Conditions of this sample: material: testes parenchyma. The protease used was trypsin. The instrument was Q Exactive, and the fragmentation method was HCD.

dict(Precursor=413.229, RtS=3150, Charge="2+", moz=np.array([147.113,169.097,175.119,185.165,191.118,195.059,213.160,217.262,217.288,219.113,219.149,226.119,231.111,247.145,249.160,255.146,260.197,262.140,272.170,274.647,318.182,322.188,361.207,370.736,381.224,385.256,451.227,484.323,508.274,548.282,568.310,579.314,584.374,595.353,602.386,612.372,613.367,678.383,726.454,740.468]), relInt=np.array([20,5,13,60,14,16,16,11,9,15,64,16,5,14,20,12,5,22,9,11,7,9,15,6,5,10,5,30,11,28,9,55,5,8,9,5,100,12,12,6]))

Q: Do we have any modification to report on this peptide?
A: No modification to report.

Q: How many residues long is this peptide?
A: It has 7 residues.

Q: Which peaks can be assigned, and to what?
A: {"y1 +K": 147.11, "y2 +D": 262.14, "y5 +GFL": 579.31, "y6 +V": 678.38, "b2 +FV": 247.15, "a2": 219.15, "GFL internal": 318.18}

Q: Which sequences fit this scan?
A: FVGFLDK
Confidence: 98%

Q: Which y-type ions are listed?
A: y1, y2, y5 and y6.

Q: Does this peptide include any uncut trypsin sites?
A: Zero.

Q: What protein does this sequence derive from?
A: Uncharacterized protein C1orf141 homolog (Q2KIL1), residues 361 to 367.